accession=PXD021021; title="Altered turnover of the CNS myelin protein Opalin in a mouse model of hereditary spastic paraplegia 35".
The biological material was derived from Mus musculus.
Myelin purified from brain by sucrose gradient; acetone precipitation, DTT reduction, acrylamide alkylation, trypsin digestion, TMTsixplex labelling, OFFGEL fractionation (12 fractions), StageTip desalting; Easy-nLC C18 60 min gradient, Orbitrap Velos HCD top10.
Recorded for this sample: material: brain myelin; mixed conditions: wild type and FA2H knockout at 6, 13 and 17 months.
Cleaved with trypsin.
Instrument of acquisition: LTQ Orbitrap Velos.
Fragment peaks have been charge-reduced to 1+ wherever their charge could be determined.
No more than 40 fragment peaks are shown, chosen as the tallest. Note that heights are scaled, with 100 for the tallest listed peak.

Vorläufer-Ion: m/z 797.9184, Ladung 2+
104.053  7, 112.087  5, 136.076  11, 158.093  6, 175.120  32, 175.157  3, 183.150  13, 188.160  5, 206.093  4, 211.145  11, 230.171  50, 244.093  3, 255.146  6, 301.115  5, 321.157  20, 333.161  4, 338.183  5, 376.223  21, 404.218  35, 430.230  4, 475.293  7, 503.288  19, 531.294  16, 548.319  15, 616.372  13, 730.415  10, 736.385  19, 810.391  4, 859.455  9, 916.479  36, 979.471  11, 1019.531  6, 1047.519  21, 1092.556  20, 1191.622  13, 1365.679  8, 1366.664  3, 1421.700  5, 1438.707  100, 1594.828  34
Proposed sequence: [TMT6plex]-C[Propionamide]VLNEGMPIYR
ID confidence: 99%
Molecular formula: C67[13C]4H116N17[15N]O19S2 | Monoisotopic mass: 1593.8210 Da | Cleavages seen: 9 of 10 | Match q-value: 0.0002 | Protein's organism: Mus musculus | Neutral mass: 1593.822 Da | Residues whose order the peaks leave open: P8-I9
Identified fragments:
- M immonium, 104.053
- R-NH3 immonium, 112.087
- Y immonium, 136.076
- y1-NH3+, 158.093
- y1+, 175.120
- PI-CO internal, 183.150
- PI internal, 211.145
- cleaved tag, 230.171
- NE internal, 244.093
- NEG internal, 301.115
- y2-NH3+, 321.157
- y2+, 338.183
- a1+, 376.223
- b1+, 404.218
- a2+, 475.293
- b2+, 503.288
- y4-NH3+, 531.294
- y4+, 548.319
- b3+, 616.372
- b4+, 730.415
- y6+, 736.385
- b5+, 859.455
- b6+, 916.479
- y8+, 979.471
- a7+, 1019.531
- b7+, 1047.519
- y9+, 1092.556
- y10+, 1191.622
- precursor+, 1594.828